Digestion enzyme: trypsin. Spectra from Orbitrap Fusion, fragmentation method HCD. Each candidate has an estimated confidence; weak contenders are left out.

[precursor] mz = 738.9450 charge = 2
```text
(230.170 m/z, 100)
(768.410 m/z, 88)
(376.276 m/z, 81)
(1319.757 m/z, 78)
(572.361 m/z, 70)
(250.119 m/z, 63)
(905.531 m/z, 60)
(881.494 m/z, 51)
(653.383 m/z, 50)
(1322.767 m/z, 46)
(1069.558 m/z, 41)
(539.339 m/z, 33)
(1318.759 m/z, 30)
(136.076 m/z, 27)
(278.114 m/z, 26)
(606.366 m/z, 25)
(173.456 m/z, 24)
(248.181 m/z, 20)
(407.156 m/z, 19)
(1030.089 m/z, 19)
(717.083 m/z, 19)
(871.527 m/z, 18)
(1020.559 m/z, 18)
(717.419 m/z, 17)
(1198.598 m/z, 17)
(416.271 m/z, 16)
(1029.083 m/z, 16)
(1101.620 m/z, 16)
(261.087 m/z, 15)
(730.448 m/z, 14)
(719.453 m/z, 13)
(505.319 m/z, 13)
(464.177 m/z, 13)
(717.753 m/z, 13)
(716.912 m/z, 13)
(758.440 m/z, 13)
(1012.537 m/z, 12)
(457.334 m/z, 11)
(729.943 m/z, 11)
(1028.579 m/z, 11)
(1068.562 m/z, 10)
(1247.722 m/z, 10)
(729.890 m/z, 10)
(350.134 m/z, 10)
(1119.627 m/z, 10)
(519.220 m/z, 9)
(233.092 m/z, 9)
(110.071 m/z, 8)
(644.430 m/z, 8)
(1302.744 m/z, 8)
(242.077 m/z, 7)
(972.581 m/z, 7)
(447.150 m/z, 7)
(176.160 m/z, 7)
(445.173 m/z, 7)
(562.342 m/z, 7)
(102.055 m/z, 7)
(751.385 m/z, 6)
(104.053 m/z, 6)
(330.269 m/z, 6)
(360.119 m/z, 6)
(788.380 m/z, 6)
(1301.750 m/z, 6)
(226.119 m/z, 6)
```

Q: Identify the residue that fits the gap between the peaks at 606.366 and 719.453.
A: With a residue mass of 113.084, leucine or isoleucine (L/I) matches the gap of 113.087.

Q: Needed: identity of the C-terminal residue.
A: Lysine, K.

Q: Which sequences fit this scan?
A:
  [Acetyl]-MK[TMT6plex]NLLTEK[TMT6plex] (prob. 95%)

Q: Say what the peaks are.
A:
- imm. E, 102.055
- imm. M, 104.053
- whole tag, 230.170
- y1+, 376.276
- y2+, 505.319
- y3+, 606.366
- y4+, 719.453
- precursor-H2O++, 729.943
- a4+, 730.448
- b4+, 758.440
- b5+, 871.527
- b6+, 972.581
- b7+, 1101.620

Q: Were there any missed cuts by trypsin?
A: The chain stayed uncut after K2, which makes 1.

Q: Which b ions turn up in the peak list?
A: b4, b5, b6 and b7.

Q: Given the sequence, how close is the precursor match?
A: The m/z calculates to 738.9466, so the error is -2.2 ppm.

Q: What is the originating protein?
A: Protein SFI1 homolog (SFI1, A8K8P3), residues 1 to 8.